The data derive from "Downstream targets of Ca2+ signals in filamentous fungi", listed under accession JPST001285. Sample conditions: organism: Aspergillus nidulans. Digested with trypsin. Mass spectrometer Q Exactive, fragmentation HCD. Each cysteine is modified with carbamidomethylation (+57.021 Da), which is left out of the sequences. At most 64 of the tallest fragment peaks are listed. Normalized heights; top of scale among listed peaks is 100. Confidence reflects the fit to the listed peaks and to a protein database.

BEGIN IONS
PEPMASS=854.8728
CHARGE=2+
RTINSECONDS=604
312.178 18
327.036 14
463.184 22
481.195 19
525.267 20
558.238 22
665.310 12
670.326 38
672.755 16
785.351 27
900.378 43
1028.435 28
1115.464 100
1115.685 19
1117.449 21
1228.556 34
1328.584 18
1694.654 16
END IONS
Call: SEYTLSQDDGTAEHR
Reliability: 99%
Modified residues: none | Chemical formula: C69H105N21O30 | Share of listed intensity explained: 75% | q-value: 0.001 | Measured neutral mass: 1707.731 Da | Order not fixed by the main ion series: S1-Y3, G10-E13, H14-R15
Annotation:
mz,ion
312.178,y_2
463.184,b_4-H2O
481.195,b_4
558.238,y_10++
665.310,y_12++
670.326,y_6
785.351,y_7
900.378,y_8
1028.435,y_9
1115.464,y_10
1228.556,y_11